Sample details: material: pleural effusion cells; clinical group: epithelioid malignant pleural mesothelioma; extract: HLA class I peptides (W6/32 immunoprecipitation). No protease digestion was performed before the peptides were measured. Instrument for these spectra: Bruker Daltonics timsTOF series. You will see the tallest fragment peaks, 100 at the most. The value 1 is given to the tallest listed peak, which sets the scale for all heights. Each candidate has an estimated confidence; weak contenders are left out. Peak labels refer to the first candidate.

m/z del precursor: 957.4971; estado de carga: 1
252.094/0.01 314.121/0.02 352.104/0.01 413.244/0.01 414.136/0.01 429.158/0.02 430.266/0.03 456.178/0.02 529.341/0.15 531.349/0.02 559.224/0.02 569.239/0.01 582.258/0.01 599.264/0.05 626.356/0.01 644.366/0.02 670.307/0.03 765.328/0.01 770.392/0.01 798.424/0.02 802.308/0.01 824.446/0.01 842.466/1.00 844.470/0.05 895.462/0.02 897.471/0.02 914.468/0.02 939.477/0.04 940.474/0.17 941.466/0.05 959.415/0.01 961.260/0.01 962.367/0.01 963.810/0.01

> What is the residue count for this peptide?
Length: 9 residues.

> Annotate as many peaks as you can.
y4-NH3+: 413.244
b4+: 429.158
y5+: 529.341
b6+: 599.264
y6-H2O+: 626.356
y6+: 644.366
b7+: 670.307
y8-H2O+: 824.446
y8+: 842.466
precursor-H2O+: 939.477
precursor-NH3+: 940.474
precursor-NH3+ iso1: 941.466

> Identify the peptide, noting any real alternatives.
DPTDVAALR - 0.99

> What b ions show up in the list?
b4, b6 and b7.